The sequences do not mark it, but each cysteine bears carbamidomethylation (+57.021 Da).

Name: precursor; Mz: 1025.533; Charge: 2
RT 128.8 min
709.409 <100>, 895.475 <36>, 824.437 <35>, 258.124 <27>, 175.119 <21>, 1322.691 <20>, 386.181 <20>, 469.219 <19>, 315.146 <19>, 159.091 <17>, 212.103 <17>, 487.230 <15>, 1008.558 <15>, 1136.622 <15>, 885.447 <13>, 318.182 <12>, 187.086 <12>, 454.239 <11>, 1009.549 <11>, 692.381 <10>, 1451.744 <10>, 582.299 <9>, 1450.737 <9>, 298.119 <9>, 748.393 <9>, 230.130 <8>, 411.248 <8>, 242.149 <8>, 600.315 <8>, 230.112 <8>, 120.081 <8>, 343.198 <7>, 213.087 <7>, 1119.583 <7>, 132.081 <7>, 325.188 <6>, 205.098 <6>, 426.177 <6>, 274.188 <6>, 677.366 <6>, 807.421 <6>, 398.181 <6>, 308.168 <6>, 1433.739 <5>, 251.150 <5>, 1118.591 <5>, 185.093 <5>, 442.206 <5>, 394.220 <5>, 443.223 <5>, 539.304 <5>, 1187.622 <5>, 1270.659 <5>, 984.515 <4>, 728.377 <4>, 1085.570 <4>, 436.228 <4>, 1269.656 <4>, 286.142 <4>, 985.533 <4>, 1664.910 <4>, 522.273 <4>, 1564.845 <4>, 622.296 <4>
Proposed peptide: AWQTLQWQIAN[+0.9840]GIQHVR - 0.99
Modifications: deamidation on N11
Elemental formula: C93H140N28O25
Monoisotopic mass: 2049.0544 Da
Explained intensity: 73%
Cleavages seen: 14 of 16
Source protein: Cytosine deaminase (codA, B4EX92)
Neutral mass: 2049.051 Da
Matched peaks: 159.09 W immonium, 175.12 y1, 212.10 internal QT-H2O, 230.11 internal QT, 230.13 a2, 242.15 internal LQ, 258.12 b2, 274.19 y2, 286.14 internal N[+0.9840]GI, 315.15 internal WQ, 325.19 internal QTL-H2O, 343.20 internal QTL, 386.18 b3, 394.22 y3-NH3, 411.25 y3, 436.23 internal GIQH, 469.22 b4-H2O, 487.23 b4, 522.27 y4-NH3, 539.30 y4, 582.30 b5-H2O, 600.32 b5, 692.38 y6-NH3, 709.41 y6, 728.38 b6, 807.42 y7-NH3, 824.44 y7, 895.48 y8, 1008.56 y9, 1119.58 y10-NH3, 1136.62 y10, 1322.69 y11, 1433.74 y12-NH3, 1450.74 y12, 1451.74 y12 iso1

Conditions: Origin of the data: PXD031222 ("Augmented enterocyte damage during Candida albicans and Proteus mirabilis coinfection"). Species in the dataset: Candida albicans and Proteus mirabilis HI4320. Proteins were subjected to digestion with trypsin. Data were collected on Q Exactive HF.